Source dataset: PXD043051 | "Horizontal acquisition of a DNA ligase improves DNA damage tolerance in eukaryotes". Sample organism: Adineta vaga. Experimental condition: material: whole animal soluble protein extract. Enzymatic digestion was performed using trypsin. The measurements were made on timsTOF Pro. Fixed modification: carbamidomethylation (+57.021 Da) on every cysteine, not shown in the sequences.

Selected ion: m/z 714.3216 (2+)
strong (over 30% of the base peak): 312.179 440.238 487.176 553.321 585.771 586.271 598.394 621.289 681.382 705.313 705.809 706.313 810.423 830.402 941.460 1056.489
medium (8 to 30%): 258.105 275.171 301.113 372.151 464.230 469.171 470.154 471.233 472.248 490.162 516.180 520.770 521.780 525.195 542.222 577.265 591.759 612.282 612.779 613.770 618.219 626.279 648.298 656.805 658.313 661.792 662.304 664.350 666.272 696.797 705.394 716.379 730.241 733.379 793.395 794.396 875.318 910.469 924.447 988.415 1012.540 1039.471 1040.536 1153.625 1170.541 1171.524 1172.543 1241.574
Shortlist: {"DAANDMEQLQHR": "secure, 99%"}
Theoretical neutral mass: 1426.6259 Da | Precursor error: +1.9 ppm | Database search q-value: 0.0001 | Measured neutral mass: 1426.629 Da
Ion assignments: y2 at 312.18, y3 at 440.24, y4 at 553.32, y5 at 681.38, y6 at 810.42, y7 at 941.46, y7²⁺ at 471.23, y8 at 1056.49, y9 at 1170.54, y9²⁺ at 585.77, y10 at 1241.57, y10²⁺ at 621.29, y11²⁺ at 656.81, b3 at 258.11, b4 at 372.15, b5 at 487.18, b6 at 618.22, b8 at 875.32, b9 at 988.42, y5-NH3 at 664.35, y6-NH3 at 793.40, y7-NH3 at 924.45, y8-NH3 at 1039.47, y9-NH3²⁺ at 577.27, y10-H2O²⁺ at 612.28, y10-NH3²⁺ at 612.78, y11-NH3²⁺ at 648.30, b5-H2O at 469.17, b5-NH3 at 470.15, b7-NH3 at 730.24, prec-H2O²⁺ at 705.31, prec-NH3²⁺ at 705.81, internal AND at 301.11, internal NDME at 490.16, y9²⁺+i at 586.27, prec-NH3²⁺+i at 706.31